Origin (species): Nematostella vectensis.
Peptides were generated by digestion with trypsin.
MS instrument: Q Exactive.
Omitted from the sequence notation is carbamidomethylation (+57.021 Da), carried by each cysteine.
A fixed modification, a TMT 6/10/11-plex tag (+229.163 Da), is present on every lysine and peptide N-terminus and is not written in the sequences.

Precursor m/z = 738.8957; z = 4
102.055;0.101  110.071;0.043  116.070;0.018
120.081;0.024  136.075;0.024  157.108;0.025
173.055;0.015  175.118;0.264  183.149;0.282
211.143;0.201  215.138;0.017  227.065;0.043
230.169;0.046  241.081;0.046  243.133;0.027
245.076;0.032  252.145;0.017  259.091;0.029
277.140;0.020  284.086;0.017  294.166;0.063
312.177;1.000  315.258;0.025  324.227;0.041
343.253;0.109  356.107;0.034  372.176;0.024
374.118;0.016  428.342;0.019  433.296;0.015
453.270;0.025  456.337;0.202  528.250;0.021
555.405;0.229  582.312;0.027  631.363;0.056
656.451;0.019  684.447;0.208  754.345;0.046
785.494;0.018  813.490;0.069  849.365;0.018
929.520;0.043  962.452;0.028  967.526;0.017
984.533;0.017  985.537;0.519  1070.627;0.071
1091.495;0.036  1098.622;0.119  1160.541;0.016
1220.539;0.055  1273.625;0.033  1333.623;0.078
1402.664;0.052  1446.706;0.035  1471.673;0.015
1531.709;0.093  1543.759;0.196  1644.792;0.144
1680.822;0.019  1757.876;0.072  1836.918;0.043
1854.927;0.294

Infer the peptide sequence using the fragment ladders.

Charge 4+ and m/z 738.8957 put the neutral mass of the precursor at 2951.554 Da.

Series: y; read from: C-terminus; start: water plus a proton (19.018):
y1 175.118: +156.100 = R
y2 312.177: +137.059 = H
y4 528.250: +216.073 = maybe D + T, or E + S; order not shown
y6 754.345: +226.095 = maybe E + P; order not shown
y(n) 1160.541: +406.196 = an unresolved gap
y(n) 1273.625: +113.084 = L/I
y(n) 1402.664: +129.039 = E
y(n) 1531.709: +129.045 = E
y(n) 1644.792: +113.083 = L/I
y(n) 1757.876: +113.084 = L/I
y(n) 1854.927: +97.051 = P
MH+ minus the last y ion: 1097.63 = an unresolved gap

The b series is read from the N-terminus and starts from a proton (1.007):
b1 343.253: +342.246 = L/I with the terminal +229.16
b2 456.337: +113.084 = L/I
b3 555.405: +99.068 = V
b4 684.447: +129.042 = E
b5 813.490: +129.043 = E
b7 985.537: +172.047 = maybe D + G; order not shown
b8 1098.622: +113.085 = L/I

So far the sequence reads LLVEE<172.047>LPLLEEL<406.196><226.095><216.073>HR, with masses in place of the unread parts. Each L may be isoleucine.

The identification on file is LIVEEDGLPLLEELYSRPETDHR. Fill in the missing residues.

DG weighs 172.048, for the gap of 172.047.
YSR weighs 406.196, for the gap of 406.196.
PE weighs 226.095, for the gap of 226.095.
TD weighs 216.075, for the gap of 216.073.
The whole peptide comes to 2951.544 Da, against 2951.554 measured.

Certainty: very high
Labelled peaks:
m/z 102.055: Imm-E
m/z 110.071: Imm-H
m/z 136.075: Imm-Y
m/z 157.108: y1-H2O
m/z 173.055: int(DG)
m/z 175.118: y1
m/z 183.149: int(LP-CO)
m/z 211.143: int(LP)
m/z 215.138: int(LE-CO)
m/z 227.065: int(ED-H2O)
m/z 230.169: whole tag
m/z 241.081: int(EE-H2O)
m/z 243.133: int(LE)
m/z 245.076: int(ED)
m/z 259.091: int(EE)
m/z 294.166: y2-H2O
m/z 312.177: y2
m/z 315.258: a1
m/z 324.227: int(LPL)
m/z 343.253: b1
m/z 356.107: int(EED-H2O)
m/z 372.176: int(LEE)
m/z 374.118: int(EED)
m/z 428.342: a2
m/z 453.270: int(PLLE)
m/z 456.337: b2
m/z 528.250: y4
m/z 555.405: b3
m/z 582.312: int(PLLEE)
m/z 656.451: a4
m/z 684.447: b4
m/z 754.345: y6
m/z 785.494: a5
m/z 813.490: b5
m/z 967.526: b7-H2O
m/z 985.537: b7
m/z 1070.627: a8
m/z 1098.622: b8
m/z 1160.541: y9
m/z 1273.625: y10
m/z 1402.664: y11
m/z 1531.709: y12
m/z 1644.792: y13
m/z 1757.876: y14
m/z 1836.918: y15-H2O
m/z 1854.927: y15